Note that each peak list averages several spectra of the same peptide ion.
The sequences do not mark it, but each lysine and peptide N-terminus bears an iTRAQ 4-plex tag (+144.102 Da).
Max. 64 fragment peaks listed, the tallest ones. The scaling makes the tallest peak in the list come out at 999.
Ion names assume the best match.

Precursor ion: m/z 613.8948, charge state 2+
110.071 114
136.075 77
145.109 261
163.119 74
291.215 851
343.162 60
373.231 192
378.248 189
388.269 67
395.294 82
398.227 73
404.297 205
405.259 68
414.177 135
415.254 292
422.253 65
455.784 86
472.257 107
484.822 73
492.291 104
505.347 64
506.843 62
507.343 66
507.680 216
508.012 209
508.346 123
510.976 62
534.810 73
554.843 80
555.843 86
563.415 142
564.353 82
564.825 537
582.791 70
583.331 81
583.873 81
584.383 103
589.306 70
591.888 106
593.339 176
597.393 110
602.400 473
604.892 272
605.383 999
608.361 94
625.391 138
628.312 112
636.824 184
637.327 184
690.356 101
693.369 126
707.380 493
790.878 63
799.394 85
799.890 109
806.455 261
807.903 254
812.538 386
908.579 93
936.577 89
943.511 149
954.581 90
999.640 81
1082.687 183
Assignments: {"291.22": "y1", "404.30": "y2", "505.35": "y3", "602.40": "y4", "812.54": "y6", "484.82": "y7 2+", "415.25": "b2", "625.39": "b4", "936.58": "b7", "584.38": "y4-H2O", "398.23": "b2-NH3", "608.36": "b4-NH3", "597.39": "a4", "908.58": "a7", "604.89": "precursor-H2O 2+", "605.38": "precursor-NH3 2+", "145.11": "tag ion"}
Match: NRPLPTLK
P(correct): 0.99
Mods: only the fixed ones
Formula: C50[13C]6H99N15[15N]2O13
Order not fixed by the main ion series: P3-L4

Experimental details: Sample origin: Plasmodium falciparum. Fragmentation method: HCD.